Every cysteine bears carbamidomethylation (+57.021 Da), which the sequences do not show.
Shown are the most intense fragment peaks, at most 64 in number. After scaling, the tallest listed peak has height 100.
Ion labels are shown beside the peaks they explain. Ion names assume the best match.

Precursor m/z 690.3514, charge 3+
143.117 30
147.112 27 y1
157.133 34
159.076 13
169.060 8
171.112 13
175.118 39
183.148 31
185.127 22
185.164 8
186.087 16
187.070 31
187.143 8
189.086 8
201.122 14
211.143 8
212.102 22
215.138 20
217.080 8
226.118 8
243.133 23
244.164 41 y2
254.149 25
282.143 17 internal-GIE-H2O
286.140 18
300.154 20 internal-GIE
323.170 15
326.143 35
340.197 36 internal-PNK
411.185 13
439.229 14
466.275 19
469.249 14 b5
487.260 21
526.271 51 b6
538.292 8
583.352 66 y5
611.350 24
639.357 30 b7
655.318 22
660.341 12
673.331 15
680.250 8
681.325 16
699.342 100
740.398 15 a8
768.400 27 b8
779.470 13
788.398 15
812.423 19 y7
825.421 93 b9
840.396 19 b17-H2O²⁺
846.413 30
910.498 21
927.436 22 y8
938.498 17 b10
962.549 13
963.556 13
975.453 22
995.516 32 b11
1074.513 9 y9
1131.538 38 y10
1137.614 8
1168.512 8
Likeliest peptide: RAPSGGIEGLGFDNDPNKPK - 0.99
PTMs: none; Formula: C89H141N27O30; Monoisotopic mass: 2068.0338 Da; Precursor error: -0.7 ppm; Share of listed intensity explained: 40%; Bonds covered: 12 of 19; Source protein: Methyltransferase FkbM domain-containing protein (PTTT1_LOCUS33253, A0A8J9X5R9); Protein positions: 14-33; Protein's organism: Phaeodactylum tricornutum; Measured neutral mass: 2068.032 Da

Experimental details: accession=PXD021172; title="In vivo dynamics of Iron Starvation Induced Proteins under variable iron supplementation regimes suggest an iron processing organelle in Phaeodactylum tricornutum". Sample species: Phaeodactylum tricornutum. The sample: material: cells. Protease for the digest: trypsin. The experiment used Q Exactive Plus as its mass spectrometer.